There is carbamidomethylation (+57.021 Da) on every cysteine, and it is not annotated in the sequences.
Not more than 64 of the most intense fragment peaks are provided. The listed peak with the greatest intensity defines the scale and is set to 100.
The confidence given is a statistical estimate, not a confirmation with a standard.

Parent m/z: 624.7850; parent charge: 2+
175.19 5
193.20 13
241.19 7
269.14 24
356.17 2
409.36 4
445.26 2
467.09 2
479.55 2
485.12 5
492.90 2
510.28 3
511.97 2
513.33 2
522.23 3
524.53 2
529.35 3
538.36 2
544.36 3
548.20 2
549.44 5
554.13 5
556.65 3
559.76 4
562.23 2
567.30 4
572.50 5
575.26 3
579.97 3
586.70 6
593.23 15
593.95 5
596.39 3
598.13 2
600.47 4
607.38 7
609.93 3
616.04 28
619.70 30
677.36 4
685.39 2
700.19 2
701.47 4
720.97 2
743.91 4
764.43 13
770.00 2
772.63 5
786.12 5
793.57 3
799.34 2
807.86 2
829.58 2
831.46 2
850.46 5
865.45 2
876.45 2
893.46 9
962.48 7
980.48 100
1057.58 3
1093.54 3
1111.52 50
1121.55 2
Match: HMSESQSTSVR, near certain, 99%
Modified residues: none
Monoisotopic mass: 1247.5564 Da
Precursor mass error: -0.8 ppm
Intensity explained: 57%
Measured neutral mass: 1247.555 Da
Fragment assignments:
| m/z | ion |
|---|---|
| 175.19 | y1 |
| 241.19 | a2 |
| 269.14 | b2 |
| 356.17 | b3 |
| 445.26 | y4-NH3 |
| 485.12 | b4 |
| 549.44 | y5 |
| 616.04 | precursor-H2O^2+ |
| 677.36 | y6 |
| 764.43 | y7 |
| 876.45 | y8-NH3 |
| 893.46 | y8 |
| 962.48 | y9-H2O |
| 980.48 | y9 |
| 1093.54 | y10-H2O |
| 1111.52 | y10 |

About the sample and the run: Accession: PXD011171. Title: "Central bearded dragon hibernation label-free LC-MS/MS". The sample originates from Pogona vitticeps. The sample was digested using trypsin. Instrument: Orbitrap Fusion Lumos. Fragments were measured at unit resolution, so match them within 0.5 m/z.